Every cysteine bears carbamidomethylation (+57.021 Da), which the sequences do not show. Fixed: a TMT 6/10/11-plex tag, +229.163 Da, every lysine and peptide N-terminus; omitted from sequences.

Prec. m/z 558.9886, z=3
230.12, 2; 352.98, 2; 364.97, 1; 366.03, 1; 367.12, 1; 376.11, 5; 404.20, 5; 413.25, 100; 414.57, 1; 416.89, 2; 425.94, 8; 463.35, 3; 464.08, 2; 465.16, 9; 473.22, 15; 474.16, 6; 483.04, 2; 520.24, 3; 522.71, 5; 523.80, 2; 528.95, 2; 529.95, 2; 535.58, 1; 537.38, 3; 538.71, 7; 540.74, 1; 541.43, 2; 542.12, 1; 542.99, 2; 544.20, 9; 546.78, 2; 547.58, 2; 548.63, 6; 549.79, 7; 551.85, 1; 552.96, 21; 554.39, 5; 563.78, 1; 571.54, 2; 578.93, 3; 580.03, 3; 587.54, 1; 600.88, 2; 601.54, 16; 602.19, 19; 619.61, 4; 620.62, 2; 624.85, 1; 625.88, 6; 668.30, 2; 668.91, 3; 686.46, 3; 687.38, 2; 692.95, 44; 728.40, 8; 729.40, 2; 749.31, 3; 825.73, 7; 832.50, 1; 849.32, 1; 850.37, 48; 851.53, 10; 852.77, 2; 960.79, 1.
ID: SSITMTPPASPK
Confidence in the match: near certain, 99%
Monoisotopic mass: 1673.9428 Da
Precursor error: +0.7 ppm
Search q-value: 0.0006
Fragment matches: 413.25 -> y6^2+; 850.37 -> b6; 552.96 -> precursor-H2O^3+; 602.19 -> b10^2+; 473.22 -> y2; 851.53 -> b6 isotope; 465.16 -> b7-H2O^2+; 728.40 -> y5; 522.71 -> b8^2+; 404.20 -> b2; 520.24 -> y8-H2O^2+; 749.31 -> b5; 729.40 -> y5 isotope

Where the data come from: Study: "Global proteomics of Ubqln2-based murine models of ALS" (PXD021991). Organisms in this study: Homo sapiens and Mus musculus. Conditions of this sample: material: hippocampus; tmt channels: Ubqln2 knockout and wild type littermates mixed; method: TMT10-plex SPS-MS3, Orbitrap Fusion; fraction: 11. Enzyme: trypsin. Ion dissociation was performed by CID. Fragments were measured at unit resolution, so match them within 0.5 m/z.